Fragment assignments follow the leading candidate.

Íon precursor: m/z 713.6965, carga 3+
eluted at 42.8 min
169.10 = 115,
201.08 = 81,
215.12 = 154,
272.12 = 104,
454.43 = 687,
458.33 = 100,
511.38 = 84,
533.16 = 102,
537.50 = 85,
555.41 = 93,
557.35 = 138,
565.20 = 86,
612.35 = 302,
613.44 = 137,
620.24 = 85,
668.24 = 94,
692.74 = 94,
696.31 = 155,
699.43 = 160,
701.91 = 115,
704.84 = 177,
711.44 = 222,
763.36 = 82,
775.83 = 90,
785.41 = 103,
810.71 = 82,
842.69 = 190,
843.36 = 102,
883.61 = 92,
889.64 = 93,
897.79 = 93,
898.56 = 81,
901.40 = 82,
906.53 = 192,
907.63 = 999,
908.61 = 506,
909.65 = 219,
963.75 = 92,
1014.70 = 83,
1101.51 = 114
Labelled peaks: 555.41 y5 | 612.35 y6 | 711.44 y7 | 810.71 y8 | 907.63 y9 | 454.43 y9++ | 620.24 y12++ | 842.69 y17++ | 906.53 y18++ | 215.12 b2 | 901.40 b9 | 889.64 y9-H2O | 1101.51 b11-H2O | 613.44 y6 iso1 | 908.61 y9 iso1
First choice: VDIQDADGSMSLPVVGGTHLK
Confidence: probable
Competing matches: none in contention
Modifications: none
Chemical formula: C91H151N25O32S
Error: -0.0 ppm
Explained intensity: 59%
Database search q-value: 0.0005
Source protein: DUF362 domain-containing protein (Ccel_0906, B8I8P5)
Taxon: Ruminiclostridium cellulolyticum

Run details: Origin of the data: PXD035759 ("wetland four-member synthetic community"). Conditions of this sample: organism: Ruminiclostridium cellulolyticum + Desulfovibrio vulgaris + Methanospirillum hungatei + Methanosaeta concilii; strain: H10 + Hildenborough + JF-1 + GP6; material: cells (quad-culture cell pellet); medium: modified VM medium with 10 g/L cellulose. enzyme=trypsin. Instrument: LTQ Orbitrap Elite, HCD. Low-resolution MS/MS; allow 0.5 m/z on fragment masses.